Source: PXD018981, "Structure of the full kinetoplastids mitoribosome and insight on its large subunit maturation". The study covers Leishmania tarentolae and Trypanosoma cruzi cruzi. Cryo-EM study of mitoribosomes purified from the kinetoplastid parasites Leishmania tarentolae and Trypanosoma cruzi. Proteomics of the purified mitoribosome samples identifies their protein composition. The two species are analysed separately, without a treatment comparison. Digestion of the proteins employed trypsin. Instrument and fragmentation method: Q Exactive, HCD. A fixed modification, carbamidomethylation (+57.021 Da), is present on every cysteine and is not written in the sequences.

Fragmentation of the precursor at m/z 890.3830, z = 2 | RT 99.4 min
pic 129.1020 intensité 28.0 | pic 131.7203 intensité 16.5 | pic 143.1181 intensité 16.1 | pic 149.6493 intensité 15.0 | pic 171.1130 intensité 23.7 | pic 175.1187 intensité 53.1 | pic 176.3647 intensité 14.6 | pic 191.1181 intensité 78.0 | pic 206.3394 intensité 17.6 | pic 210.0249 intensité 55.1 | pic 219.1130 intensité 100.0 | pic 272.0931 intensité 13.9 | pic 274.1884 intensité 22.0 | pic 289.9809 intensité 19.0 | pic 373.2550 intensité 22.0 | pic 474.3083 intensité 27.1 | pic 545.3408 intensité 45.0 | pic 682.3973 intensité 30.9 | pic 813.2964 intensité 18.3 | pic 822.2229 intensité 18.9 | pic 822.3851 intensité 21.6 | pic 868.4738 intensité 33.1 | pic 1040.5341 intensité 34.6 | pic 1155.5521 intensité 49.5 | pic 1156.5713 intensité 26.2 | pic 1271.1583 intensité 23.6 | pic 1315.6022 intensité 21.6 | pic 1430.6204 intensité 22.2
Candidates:
  AFMDCN[Deamidated]GDWHATVVR 99%
Mods: deamidation on N6 | Calculated mass: 1778.7505 Da | Bonds covered: 12 of 14 | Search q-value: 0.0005 | Source protein: Uncharacterized protein (LtaPh_0304900, A0A640KCT2) | Residues: 711-725 | Organism: Leishmania tarentolae | Order not shown by the fragments: A1-F2, G7-D8
Fragment matches:
pic 129.1020 intensité 28.0 n/a | pic 131.7203 intensité 16.5 n/a | pic 143.1181 intensité 16.1 n/a | pic 149.6493 intensité 15.0 n/a | pic 171.1130 intensité 23.7 n/a | pic 175.1187 intensité 53.1 y1 | pic 176.3647 intensité 14.6 n/a | pic 191.1181 intensité 78.0 a2 | pic 206.3394 intensité 17.6 n/a | pic 210.0249 intensité 55.1 n/a | pic 219.1130 intensité 100.0 b2 | pic 272.0931 intensité 13.9 n/a | pic 274.1884 intensité 22.0 y2 | pic 289.9809 intensité 19.0 n/a | pic 373.2550 intensité 22.0 y3 | pic 474.3083 intensité 27.1 y4 | pic 545.3408 intensité 45.0 y5 | pic 682.3973 intensité 30.9 y6 | pic 813.2964 intensité 18.3 n/a | pic 822.2229 intensité 18.9 n/a | pic 822.3851 intensité 21.6 n/a | pic 868.4738 intensité 33.1 y7 | pic 1040.5341 intensité 34.6 y9 | pic 1155.5521 intensité 49.5 y10 | pic 1156.5713 intensité 26.2 n/a | pic 1271.1583 intensité 23.6 n/a | pic 1315.6022 intensité 21.6 y11 | pic 1430.6204 intensité 22.2 y12